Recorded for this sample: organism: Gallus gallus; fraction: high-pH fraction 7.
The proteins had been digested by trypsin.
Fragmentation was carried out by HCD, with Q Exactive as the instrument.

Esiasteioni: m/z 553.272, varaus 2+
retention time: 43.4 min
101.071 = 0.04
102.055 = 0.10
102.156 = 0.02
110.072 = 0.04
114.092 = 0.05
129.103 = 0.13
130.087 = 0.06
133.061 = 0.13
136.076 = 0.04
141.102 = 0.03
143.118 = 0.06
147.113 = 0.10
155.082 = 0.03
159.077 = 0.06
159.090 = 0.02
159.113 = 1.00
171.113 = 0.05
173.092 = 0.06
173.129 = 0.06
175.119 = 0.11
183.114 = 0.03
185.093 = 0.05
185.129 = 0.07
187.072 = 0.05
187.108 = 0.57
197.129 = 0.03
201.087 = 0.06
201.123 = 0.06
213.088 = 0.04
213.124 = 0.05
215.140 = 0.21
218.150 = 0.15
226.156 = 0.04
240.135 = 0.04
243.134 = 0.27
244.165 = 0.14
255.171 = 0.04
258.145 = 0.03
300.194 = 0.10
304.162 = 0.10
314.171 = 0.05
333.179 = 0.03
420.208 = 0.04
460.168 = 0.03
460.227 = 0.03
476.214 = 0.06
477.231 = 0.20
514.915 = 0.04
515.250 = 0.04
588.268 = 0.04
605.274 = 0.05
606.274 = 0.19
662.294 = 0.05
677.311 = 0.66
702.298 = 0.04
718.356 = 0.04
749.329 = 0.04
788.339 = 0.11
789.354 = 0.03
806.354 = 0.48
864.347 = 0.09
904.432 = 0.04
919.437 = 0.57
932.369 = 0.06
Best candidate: SVLEAEGSDAK
Confidence in the match: 99%
Other possibilities: n/a
Modifications: none; Molecular formula: C45H76N12O20; Intensity explained: 73%; Bonds covered: 9 of 10; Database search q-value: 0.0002; From protein: Remodeling and spacing factor 1 (RSF1, A0A8V0XDX9); Taxon: Gallus gallus; Precursor neutral mass: 1104.529 Da; Order taken from the database: S1-V2
Ion assignments:
102.055,imm(E)
129.103,y(1)-H2O
130.087,y(1)-NH3
147.113,y(1)
159.077,int EG-CO
159.113,a(2)
173.092,int EA-CO
187.072,int EG
187.108,b(2)
201.087,int EA
201.123,y(2)-NH3
215.140,int LE-CO
218.150,y(2)
243.134,int LE
300.194,b(3)
314.171,int LEA
333.179,y(3)
420.208,y(4)
460.227,y(9)++
477.231,y(5)
588.268,y(6)-H2O
606.274,y(6)
677.311,y(7)
788.339,y(8)-H2O
806.354,y(8)
919.437,y(9)